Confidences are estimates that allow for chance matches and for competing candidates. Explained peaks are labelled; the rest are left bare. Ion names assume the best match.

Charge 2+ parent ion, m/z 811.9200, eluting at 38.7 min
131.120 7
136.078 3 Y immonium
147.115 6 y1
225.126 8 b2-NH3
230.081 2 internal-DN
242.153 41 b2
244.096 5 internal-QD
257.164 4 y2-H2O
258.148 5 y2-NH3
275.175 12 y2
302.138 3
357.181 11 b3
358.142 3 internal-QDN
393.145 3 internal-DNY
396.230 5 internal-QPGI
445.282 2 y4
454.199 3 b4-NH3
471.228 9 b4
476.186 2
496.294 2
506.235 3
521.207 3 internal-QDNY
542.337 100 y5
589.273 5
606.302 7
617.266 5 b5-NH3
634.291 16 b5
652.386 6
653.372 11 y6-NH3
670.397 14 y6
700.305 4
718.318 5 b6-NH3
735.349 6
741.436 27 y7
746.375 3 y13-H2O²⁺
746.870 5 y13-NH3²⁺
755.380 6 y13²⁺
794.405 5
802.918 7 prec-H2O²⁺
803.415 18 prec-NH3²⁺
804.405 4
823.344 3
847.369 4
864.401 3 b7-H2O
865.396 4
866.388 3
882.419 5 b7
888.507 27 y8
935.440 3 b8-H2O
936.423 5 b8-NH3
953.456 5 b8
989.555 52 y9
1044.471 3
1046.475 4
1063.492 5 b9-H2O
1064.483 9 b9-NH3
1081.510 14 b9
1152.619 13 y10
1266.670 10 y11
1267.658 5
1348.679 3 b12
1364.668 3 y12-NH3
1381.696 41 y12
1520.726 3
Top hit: IQDNYTFAQPGIQK
Assignment confidence: confident
Mods: none | Molecular formula: C73H111N19O23 | Matched intensity: 87% | From protein: TBC1 domain family member 22B (TBC1D22B, Q9NU19) | Location: 362-375 | Neutral mass: 1621.825 Da

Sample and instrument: Biological source: Homo sapiens. Tandem mass spectra were obtained by HCD.